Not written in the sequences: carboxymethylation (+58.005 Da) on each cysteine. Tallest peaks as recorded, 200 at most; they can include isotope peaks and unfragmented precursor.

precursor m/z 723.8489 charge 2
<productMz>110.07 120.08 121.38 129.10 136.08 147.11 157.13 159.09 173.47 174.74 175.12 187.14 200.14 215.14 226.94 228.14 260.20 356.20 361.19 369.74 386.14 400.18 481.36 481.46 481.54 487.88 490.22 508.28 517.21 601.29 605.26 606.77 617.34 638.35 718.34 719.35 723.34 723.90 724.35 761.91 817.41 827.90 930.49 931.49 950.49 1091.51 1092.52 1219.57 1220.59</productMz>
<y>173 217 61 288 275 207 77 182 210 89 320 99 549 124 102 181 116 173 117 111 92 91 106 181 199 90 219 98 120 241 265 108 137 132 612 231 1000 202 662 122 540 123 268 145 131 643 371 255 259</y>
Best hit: NLQCLVIDEADR
Reliability: near certain
Formula: C59H99N17O23S
Calculated mass: 1445.6820 Da
Mass error: +0.8 ppm
Share of listed intensity explained: 46%
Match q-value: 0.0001
Protein match: ATP-dependent RNA helicase DDX18 (DDX18, Q9NVP1)
Species: Homo sapiens
Precursor neutral mass: 1445.683 Da
Fragment ions: {"175.12": "y1", "200.14": "a2", "228.14": "b2", "356.20": "b3", "361.19": "y3", "490.22": "y4", "517.21": "b4", "601.29": "y10-H2O(2+)", "605.26": "y5", "718.34": "y6", "719.35": "y6 M+1", "817.41": "y7", "930.49": "y8", "931.49": "y8 M+1", "1091.51": "y9", "1092.52": "y9 M+1", "1219.57": "y10"}

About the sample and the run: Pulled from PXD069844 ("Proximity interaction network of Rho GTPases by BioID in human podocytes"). The sample originates from Homo sapiens. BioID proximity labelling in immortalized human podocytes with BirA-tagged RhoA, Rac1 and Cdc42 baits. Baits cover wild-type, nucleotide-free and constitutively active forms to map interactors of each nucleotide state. Sample details: material: immortalized podocytes, streptavidin pulldown; treatment: BioID bait Cdc42; genotype: wild type. The digesting enzyme was trypsin. Measured on Orbitrap Fusion.